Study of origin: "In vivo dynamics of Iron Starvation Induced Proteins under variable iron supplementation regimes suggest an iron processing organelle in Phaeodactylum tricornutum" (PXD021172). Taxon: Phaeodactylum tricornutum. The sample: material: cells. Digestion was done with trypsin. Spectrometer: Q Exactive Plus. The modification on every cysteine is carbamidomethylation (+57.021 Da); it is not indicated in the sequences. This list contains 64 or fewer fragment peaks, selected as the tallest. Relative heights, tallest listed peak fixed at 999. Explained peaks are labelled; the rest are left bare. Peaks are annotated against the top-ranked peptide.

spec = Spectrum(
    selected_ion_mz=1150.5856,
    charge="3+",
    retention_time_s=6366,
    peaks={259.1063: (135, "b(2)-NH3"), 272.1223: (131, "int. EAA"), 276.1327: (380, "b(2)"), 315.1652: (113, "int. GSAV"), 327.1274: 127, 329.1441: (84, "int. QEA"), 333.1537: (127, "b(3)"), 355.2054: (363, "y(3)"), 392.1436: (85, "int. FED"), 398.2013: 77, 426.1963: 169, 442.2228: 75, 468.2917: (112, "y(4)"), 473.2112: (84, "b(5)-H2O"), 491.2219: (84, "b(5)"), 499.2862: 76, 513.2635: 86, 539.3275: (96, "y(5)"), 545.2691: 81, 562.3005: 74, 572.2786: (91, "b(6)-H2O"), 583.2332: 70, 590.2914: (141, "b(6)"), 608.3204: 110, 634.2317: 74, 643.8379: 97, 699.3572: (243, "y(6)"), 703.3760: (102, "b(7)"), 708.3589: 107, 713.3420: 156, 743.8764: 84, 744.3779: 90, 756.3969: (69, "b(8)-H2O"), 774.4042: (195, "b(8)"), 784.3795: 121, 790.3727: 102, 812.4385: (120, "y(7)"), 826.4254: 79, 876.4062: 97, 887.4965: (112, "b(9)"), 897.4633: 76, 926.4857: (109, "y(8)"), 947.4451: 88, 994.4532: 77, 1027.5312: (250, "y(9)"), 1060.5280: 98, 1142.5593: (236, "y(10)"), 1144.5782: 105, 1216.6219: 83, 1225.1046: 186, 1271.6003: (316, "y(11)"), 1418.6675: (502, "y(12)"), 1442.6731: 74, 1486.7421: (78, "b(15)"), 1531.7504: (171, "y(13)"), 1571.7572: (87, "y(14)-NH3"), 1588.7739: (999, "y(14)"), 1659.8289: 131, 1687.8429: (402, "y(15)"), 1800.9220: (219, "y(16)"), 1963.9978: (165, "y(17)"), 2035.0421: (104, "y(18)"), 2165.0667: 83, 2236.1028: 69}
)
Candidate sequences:
- FQGSAVLALQEAAEAYLVGLFEDTNLCAIHAK (almost certain, 99%)
Modified residues: only the fixed ones
Molecular formula: C155H241N39O48S
Precursor mass error: +0.4 ppm
Intensity explained: 68%
From protein: Histone H3 (PTTT1_LOCUS54004, A0A8J9SK57)
Order not shown by the fragments: F1-Q2, S4-A5, Q10-E14, H30-K32